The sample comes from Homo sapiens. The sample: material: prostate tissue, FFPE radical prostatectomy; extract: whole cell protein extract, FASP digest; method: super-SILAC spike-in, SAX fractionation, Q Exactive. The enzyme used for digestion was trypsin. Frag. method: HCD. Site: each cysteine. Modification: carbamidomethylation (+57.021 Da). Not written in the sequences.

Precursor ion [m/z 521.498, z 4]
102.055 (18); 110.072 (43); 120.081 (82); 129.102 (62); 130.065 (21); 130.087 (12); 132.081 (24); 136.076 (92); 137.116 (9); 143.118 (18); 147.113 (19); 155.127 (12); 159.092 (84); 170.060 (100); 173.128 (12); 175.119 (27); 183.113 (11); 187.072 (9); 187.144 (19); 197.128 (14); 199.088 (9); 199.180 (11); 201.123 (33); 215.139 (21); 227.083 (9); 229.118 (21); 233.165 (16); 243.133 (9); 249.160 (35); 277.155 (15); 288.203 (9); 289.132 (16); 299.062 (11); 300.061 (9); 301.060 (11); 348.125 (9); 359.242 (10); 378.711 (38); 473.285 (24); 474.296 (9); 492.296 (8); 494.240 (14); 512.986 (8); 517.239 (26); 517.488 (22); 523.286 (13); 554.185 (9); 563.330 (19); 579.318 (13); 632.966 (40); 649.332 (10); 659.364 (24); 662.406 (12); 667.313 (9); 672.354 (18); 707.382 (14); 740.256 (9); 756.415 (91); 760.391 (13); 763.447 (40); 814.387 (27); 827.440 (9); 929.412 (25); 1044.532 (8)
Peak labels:
* 175.12 = y_1 +R
* 359.24 = y_3 +LA
* 473.29 = y_4 +N
* 659.36 = y_5 +W
* 756.42 = y_6 +P
* 378.71 = y_6++
* 1044.53 = y_8 +CK
* 579.32 = y_9++ +I
* 672.35 = y_10++ +W
* 632.97 = y_15+++
* 740.26 = b_6
* 517.24 = precursor-NH3++++
* 102.06 = immonium E
* 110.07 = immonium H
* 159.09 = immonium W
* 517.49 = precursor-NH3++++ iso1
Best hit: WGEDN[Deamidated]HWICKPWNLAR
Assignment confidence: fairly confident
Chemical formula: C95H131N27O25S
Bond coverage: 9 of 15
Species: Homo sapiens
Precursor neutral mass: 2081.963 Da
Stretches of unproven order: G2-H6, C9-K10, L14-A15